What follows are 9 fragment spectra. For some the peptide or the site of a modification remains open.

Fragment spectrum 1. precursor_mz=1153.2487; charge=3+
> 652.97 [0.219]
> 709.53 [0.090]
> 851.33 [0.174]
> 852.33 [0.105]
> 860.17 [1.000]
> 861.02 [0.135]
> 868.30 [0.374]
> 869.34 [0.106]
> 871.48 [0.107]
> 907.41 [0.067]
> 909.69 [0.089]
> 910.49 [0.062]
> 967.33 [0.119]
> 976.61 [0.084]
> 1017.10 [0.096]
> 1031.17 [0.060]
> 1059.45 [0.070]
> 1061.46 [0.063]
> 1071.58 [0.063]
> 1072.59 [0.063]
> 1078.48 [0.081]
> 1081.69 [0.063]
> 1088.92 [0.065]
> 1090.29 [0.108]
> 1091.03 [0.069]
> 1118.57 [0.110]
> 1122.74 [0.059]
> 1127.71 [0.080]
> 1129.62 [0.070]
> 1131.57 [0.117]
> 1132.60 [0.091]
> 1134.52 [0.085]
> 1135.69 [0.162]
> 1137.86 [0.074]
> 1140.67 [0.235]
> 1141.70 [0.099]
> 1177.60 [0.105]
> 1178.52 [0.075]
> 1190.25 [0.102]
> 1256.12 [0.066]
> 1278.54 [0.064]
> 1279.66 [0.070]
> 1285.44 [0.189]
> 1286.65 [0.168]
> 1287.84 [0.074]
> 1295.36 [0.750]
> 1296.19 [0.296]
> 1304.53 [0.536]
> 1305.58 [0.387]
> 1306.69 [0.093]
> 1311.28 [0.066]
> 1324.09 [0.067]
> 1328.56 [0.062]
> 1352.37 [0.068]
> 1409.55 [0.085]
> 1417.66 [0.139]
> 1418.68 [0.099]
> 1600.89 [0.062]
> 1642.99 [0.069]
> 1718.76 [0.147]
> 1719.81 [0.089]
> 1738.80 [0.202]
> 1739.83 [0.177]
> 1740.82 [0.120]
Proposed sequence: FC[Carbamidomethyl]DAFNIPIVTFVDVPGFLPGTNQEYGGIIR at M+1
Confidence: 0.90
Modifications: carbamidomethylation on C2 | Bonds covered: 8 of 30
Fragment assignments:
- y12^2, 652.97
- y13^2, 709.53
- y16^2, 860.17
- b7, 868.30
- b7 iso1, 869.34
- y17^2 or b16-18^2, 909.69
- y18^2, 967.33
- b9-17, 1061.46
- b9, 1078.48
- y20^2, 1090.29
- y21-18^2, 1131.57
- y21^2, 1140.67
- b10, 1177.60
- b10 iso1, 1178.52
- y22^2, 1190.25
- b11, 1278.54
- y24^2, 1295.36
- y12, 1304.53
- y12 iso1, 1305.58
- y13, 1417.66
- y13 iso1, 1418.68
- y16, 1718.76
- y16 iso1, 1719.81
- b15, 1738.80
- b15 iso1, 1739.83

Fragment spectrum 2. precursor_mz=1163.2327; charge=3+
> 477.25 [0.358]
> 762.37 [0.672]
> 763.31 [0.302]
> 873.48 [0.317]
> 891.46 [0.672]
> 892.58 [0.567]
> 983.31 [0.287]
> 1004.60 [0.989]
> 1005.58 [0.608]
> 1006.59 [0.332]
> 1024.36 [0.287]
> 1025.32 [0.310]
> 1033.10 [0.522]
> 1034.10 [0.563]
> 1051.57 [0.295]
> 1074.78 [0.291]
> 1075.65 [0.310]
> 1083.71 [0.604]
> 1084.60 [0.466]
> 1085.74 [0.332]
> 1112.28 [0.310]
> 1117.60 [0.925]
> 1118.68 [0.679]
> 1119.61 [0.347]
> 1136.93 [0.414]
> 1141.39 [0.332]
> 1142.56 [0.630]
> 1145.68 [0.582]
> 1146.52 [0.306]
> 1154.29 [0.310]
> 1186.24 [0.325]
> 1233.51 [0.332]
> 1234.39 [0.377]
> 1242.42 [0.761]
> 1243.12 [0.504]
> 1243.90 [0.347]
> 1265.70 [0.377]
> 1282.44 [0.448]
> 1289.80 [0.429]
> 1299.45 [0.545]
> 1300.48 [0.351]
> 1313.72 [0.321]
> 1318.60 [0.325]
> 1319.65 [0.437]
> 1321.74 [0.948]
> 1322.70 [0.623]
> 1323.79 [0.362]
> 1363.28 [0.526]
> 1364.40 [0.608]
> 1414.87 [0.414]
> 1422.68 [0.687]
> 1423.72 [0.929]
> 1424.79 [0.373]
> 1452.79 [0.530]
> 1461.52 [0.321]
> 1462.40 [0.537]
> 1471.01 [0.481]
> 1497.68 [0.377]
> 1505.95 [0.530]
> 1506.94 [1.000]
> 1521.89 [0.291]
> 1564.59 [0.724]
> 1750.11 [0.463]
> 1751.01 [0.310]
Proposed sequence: EDRPITTQDYVGWSMWVTGFLLETIADSQK at M+1
Confidence: 0.80
Fragment assignments:
- y4, 477.25
- y7, 762.37
- y7 iso1, 763.31
- y8, 891.46
- b16^2, 983.31
- y9, 1004.60
- y9 iso1, 1005.58
- b17-18^2 or b17-17^2, 1024.36
- b17^2, 1033.10
- b18-18^2, 1074.78
- b18^2, 1083.71
- b19^2, 1112.28
- y10, 1117.60
- y10 iso1, 1118.68
- b21^2, 1242.42
- b11, 1318.60
- y12, 1321.74
- y12 iso1, 1322.70
- b23^2, 1363.28
- y13, 1422.68
- b26^2, 1505.95
- y14, 1521.89

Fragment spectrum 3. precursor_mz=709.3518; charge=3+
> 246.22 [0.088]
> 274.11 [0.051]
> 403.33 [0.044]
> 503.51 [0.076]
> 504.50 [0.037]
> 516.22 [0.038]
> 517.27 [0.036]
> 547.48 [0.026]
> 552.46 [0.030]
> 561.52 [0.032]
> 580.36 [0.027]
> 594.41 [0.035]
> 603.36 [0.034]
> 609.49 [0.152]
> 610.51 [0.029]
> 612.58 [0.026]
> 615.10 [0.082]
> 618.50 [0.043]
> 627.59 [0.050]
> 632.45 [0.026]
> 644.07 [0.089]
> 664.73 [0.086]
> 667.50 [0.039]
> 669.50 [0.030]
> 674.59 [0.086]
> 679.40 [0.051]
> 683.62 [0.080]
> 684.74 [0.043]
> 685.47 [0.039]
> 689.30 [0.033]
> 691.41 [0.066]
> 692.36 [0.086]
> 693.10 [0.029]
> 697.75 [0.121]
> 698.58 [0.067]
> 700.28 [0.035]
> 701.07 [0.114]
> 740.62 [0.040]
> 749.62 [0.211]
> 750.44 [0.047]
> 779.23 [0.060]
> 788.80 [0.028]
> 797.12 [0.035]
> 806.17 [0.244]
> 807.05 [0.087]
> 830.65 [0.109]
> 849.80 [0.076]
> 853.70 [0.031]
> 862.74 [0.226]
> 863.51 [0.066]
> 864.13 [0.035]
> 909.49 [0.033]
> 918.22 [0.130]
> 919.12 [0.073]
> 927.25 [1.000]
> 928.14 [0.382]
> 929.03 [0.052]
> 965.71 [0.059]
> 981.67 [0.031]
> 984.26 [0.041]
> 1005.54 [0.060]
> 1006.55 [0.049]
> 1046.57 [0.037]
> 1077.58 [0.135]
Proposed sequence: C[Carbamidomethyl]IELIEDLTEDKDNYKK
Confidence: 0.90
Modifications: carbamidomethylation on C1 | Mass error: +4.1 ppm | Bonds covered: 5 of 16
Fragment assignments:
- a2, 246.22
- b2, 274.11
- b3, 403.33
- b4, 516.22
- y4, 552.46
- y12^2, 749.62
- y13^2, 806.17
- y14^2, 862.74
- y15-18^2 or b15-17^2, 918.22
- y15^2, 927.25

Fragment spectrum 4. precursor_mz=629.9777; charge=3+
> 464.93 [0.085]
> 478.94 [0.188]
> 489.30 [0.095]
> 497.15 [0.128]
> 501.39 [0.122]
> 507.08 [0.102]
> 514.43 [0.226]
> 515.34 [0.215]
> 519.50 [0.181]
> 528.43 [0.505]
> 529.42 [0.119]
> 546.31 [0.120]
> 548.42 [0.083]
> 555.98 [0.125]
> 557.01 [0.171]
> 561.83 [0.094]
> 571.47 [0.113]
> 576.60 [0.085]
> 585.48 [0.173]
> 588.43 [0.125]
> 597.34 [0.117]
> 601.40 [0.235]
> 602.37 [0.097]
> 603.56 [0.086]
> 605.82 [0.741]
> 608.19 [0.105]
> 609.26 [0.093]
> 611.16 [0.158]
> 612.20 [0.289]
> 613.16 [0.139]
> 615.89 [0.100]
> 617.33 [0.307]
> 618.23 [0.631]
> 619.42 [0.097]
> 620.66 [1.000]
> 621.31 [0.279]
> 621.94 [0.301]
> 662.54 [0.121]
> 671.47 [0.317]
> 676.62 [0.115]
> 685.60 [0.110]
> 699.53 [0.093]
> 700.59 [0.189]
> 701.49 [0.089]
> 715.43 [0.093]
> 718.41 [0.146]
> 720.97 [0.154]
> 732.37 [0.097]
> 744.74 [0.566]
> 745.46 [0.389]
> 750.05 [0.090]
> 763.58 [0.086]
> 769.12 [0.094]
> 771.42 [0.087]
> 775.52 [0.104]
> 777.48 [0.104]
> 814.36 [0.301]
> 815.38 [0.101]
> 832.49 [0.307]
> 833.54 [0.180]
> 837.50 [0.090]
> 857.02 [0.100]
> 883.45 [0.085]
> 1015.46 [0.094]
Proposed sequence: GFQNAMGHIVGGTANSVAR at M+1
Confidence: 0.70
Competing matches: GFQN[Deamidated]AMGHIVGGTANSVAR 0.10; GFQ[Deamidated]NAMGHIVGGTANSVAR 0.10
Fragment assignments (best match):
- b9^2, 478.94
- b10^2, 528.43
- y5, 546.31
- b11^2, 557.01
- b12^2, 585.48
- y6, 617.33
- b14^2, 671.47
- y14^2, 685.60
- y7, 718.41
- y15^2, 720.97
- y8, 775.52
- y9, 832.49
- y9 iso1, 833.54
- b18^2, 857.02

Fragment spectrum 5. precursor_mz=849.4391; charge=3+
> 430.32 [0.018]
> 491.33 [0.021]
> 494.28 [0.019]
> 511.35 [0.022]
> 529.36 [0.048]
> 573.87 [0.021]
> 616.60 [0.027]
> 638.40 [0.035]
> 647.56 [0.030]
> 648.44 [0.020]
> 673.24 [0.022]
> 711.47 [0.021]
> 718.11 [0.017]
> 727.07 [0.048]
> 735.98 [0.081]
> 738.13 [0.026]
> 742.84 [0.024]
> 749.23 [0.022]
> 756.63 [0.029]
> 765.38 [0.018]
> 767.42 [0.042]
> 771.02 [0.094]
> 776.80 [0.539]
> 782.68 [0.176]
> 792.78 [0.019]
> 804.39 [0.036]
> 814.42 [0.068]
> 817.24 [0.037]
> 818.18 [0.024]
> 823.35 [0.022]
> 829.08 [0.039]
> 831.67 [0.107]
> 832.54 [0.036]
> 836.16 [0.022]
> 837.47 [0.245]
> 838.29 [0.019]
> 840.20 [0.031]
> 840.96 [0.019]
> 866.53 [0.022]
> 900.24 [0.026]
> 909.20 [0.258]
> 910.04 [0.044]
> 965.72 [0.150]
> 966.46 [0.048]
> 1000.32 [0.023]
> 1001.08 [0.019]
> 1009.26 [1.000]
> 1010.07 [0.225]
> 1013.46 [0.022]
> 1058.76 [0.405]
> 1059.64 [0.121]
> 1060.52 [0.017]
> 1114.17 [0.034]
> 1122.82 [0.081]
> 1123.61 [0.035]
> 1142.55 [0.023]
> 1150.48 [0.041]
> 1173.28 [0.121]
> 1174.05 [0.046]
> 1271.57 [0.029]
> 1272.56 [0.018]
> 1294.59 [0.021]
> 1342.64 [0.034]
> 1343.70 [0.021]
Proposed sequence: VTTQVSIENVEIGVADKDQTTAAR at M+1
Confidence: 0.80
Competing matches: VTTQVSIEN[Deamidated]VEIGVADKDQTTAAR 0.05
Fragment assignments (best match):
- b4, 430.32
- b5-18, 511.35
- b5, 529.36
- b7-18, 711.47
- y14^2, 738.13
- b15^2, 771.02
- y22-18^3 or y22-17^3, 776.80
- y22^3, 782.68
- y17^2, 909.20
- y18^2, 965.72
- y19^2, 1009.26
- y20^2, 1058.76
- y21^2, 1122.82
- y22^2, 1173.28

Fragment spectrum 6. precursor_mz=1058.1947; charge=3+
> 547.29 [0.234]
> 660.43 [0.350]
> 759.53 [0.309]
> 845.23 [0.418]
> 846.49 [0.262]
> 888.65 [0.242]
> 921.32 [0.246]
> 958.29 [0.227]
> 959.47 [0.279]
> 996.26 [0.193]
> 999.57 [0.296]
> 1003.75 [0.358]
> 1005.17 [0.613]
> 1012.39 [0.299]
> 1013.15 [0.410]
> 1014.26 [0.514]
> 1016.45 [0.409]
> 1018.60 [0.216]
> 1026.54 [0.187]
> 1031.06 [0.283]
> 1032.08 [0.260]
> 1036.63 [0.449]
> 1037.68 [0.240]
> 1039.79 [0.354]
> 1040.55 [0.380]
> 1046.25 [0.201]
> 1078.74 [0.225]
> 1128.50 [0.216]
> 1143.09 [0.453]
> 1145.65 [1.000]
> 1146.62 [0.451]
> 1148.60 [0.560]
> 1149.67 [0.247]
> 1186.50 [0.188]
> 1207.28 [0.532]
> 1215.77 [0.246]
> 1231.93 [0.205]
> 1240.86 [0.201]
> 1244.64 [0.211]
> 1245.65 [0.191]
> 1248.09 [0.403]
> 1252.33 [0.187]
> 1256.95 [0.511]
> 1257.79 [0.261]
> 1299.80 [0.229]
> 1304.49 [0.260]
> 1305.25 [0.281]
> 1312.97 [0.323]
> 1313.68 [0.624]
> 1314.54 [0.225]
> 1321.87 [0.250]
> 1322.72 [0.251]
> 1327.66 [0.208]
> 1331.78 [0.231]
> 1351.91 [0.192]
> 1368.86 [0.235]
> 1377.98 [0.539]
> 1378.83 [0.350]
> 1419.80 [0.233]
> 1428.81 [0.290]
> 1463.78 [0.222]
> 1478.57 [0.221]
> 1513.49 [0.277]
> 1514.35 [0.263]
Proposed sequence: TDTVLPIHAEAPAFTEM[Oxidation]SVEQEVLETGIK at M+1
Confidence: 0.50
Fragment assignments:
- y5, 547.29
- y6, 660.43
- y7, 759.53
- y8, 888.65
- b17^2, 921.32
- y9-17, 999.57
- b19-18^2, 1005.17
- y18^2, 1012.39
- b19^2, 1014.26
- y9, 1016.45
- b20^2, 1078.74
- y10, 1145.65
- y10 iso1, 1146.62
- b11, 1148.60
- b11 iso1, 1149.67
- b22^2, 1207.28
- y11, 1244.64
- b23^2, 1256.95
- y24^2, 1321.87
- y12, 1331.78
- b25-18^2, 1368.86
- b25^2 or y25^2, 1377.98
- b14, 1463.78
- y27^2, 1478.57
- b28^2, 1513.49

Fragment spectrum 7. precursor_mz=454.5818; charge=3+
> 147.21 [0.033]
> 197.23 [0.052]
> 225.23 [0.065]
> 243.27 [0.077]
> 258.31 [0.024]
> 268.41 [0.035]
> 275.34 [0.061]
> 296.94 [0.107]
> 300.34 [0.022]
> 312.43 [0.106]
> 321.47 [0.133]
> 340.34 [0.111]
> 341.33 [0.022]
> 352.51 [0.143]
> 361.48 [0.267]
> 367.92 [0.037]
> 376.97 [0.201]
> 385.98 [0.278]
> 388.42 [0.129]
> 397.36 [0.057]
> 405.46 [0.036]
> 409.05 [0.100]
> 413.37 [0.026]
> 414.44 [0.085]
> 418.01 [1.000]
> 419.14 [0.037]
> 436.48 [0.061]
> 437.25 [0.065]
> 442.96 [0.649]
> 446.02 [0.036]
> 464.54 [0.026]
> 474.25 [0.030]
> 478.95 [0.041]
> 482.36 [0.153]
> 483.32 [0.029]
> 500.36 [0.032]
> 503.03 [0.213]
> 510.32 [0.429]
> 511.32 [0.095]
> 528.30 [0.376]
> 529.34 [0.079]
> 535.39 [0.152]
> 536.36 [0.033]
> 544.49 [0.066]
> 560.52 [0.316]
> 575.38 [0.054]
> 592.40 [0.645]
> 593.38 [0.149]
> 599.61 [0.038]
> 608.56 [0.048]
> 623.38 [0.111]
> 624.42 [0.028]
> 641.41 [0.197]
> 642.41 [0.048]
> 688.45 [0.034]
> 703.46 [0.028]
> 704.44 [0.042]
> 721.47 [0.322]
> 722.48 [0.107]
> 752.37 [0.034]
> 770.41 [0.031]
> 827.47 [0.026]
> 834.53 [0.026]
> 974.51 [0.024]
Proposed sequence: ELN[Deamidated]GILEGFLQK
Confidence: 0.98
Modifications: deamidation on N3 | Mass error: -0.2 ppm | Bonds covered: 10 of 11
Fragment assignments:
- y1, 147.21
- b2-18, 225.23
- b2, 243.27
- y2, 275.34
- y5^2, 296.94
- b6-18^2, 312.43
- b6^2, 321.47
- y6^2, 361.48
- b7-18^2, 376.97
- b7^2, 385.98
- y3, 388.42
- b8^2, 414.44
- y7^2, 418.01
- y8^2, 474.25
- a5, 500.36
- y9^2, 503.03
- b5-18, 510.32
- b5, 528.30
- b5 iso1, 529.34
- y4, 535.39
- y4 iso1, 536.36
- b10^2, 544.49
- y10^2, 560.52
- y5-17, 575.38
- y5, 592.40
- y5 iso1, 593.38
- b6-18, 623.38
- b6, 641.41
- b6 iso1, 642.41
- y6-18, 703.46
- y6-17, 704.44
- y6, 721.47
- y6 iso1, 722.48
- b7, 770.41
- b8, 827.47
- y7, 834.53
- b9, 974.51

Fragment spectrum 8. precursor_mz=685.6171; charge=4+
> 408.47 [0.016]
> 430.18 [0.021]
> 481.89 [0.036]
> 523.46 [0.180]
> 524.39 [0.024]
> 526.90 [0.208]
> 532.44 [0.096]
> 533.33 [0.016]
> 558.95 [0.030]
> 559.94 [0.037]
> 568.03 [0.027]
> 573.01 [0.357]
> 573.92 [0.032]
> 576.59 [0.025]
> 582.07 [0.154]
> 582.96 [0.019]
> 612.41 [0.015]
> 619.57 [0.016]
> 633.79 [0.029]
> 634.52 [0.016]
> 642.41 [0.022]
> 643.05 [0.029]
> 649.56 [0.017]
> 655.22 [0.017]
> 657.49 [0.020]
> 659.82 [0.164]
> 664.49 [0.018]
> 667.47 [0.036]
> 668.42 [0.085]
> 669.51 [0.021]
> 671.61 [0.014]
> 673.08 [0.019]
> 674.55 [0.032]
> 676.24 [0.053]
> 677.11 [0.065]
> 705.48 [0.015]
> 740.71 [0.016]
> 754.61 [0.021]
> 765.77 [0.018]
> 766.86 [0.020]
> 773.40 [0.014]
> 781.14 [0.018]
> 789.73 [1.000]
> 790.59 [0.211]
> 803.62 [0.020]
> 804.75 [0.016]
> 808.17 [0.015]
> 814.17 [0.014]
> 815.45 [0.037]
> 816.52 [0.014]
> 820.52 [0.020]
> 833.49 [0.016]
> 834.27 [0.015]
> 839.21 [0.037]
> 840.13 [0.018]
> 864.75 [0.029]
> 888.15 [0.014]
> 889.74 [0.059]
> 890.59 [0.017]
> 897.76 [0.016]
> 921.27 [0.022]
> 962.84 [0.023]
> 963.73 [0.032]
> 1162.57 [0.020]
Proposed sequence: DGHHIVGVFTVPDVN[Deamidated]GKPDPLALAAAK
Confidence: 0.80
Fragment assignments:
- b9^2, 481.89
- b10-18^2, 523.46
- y16^3, 526.90
- b10^2, 532.44
- b11-18^2, 573.01
- y12^2, 576.59
- b11^2, 582.07
- y13^2, 633.79
- y7, 657.49
- y8, 754.61
- y16^2, 789.73
- b8, 815.45
- b8 iso1, 816.52
- y17^2, 839.21
- y18^2, 889.74
- b11, 1162.57

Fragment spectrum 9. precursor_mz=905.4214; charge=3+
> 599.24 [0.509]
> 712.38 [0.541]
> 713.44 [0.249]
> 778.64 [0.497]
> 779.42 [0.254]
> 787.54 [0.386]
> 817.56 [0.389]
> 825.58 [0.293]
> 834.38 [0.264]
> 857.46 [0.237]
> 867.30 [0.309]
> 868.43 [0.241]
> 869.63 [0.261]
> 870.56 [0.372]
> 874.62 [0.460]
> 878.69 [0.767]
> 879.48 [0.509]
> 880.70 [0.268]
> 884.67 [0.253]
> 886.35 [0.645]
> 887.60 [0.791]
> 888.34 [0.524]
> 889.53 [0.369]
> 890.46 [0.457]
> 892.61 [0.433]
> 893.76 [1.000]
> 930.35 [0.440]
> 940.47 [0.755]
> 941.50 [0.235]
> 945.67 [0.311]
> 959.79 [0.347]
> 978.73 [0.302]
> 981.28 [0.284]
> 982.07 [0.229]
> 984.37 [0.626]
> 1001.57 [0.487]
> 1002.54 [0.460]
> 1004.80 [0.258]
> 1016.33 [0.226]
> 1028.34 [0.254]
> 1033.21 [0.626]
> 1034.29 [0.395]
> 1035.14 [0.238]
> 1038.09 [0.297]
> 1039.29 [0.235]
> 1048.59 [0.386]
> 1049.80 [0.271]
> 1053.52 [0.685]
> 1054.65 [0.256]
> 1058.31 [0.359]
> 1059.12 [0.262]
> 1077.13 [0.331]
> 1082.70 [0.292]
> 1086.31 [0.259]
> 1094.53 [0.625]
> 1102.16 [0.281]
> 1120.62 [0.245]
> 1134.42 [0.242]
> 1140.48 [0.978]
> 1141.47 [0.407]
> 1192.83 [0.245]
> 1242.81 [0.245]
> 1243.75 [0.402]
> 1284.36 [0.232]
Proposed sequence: EVGAGEKPEN[Deamidated]DDFNASLDILSSFMK
Confidence: 0.50
Competing matches: EVGAGEKPENDDFN[Deamidated]ASLDILSSFMK 0.30
Localization is not certain.
Fragment assignments (best match):
- y5, 599.24
- y6, 712.38
- y6 iso1, 713.44
- b17^2, 888.34
- y8, 940.47
- y8 iso1, 941.50
- b18^2, 945.67
- y9, 1053.52
- y9 iso1, 1054.65
- b20^2, 1058.31
- b21^2, 1102.16
- y10, 1140.48
- y10 iso1, 1141.47
- y23^2, 1243.75

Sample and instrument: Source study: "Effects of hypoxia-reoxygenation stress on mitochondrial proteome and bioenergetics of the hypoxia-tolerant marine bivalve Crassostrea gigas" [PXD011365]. Sample species: Magallana gigas. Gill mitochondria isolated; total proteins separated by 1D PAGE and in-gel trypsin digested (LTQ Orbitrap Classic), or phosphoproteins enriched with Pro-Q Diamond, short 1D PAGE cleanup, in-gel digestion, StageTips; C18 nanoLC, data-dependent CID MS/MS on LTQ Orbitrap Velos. The enzyme used for digestion was trypsin. MS2 resolution: low (0.5 m/z tolerance).